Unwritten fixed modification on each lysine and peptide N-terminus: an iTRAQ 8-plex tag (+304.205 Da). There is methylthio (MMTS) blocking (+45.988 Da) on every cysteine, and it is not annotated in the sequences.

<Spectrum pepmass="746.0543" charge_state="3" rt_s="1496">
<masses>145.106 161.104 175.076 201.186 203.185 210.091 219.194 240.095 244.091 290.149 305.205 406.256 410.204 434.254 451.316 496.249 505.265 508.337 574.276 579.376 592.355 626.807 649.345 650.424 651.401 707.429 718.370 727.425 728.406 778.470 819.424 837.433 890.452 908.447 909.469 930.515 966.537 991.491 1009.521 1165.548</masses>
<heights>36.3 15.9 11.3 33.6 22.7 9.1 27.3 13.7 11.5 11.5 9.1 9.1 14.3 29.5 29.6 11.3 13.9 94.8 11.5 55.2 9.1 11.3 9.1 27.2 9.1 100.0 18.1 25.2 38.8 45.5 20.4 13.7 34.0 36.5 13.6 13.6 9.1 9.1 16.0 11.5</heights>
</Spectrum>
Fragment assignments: y1 +K (451.32) | y2 +G (508.34) | y3 +A (579.38) | y4 +A (650.42) | y5 +G (707.43) | y6 +A (778.47) | y8 +ST (966.54) | b1 +E (434.25) | b4 +GTG (649.35) | b6 +ST (837.43) | b7 +A (908.45) | b8 +T (1009.52) | b5-H2O (718.37) | b6-H2O (819.42) | b7-H2O (890.45) | b8-H2O (991.49) | b10-H2O (1165.55) | a1 (406.26)
Putative peptide: EGTGSTATSSSSTAGAAGK
Conf.: confident
Not ruled out: none
Mods: only the fixed ones | Error: -1.3 ppm | Matched intensity: 60% | Backbone bonds with an ion: 12 of 18 | Protein: Eukaryotic translation initiation factor 3 subunit H (EIF3H, O15372) | Location: 6-24 | Measured neutral mass: 2235.141 Da | Stretches of unproven order: G2-G4, S5-T6, S12-T13

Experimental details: Organism(s): Homo sapiens. Experimental condition: strain: Calu-3; material: cells. Proteolysis was carried out with trypsin. Spectra were acquired on TripleTOF 5600.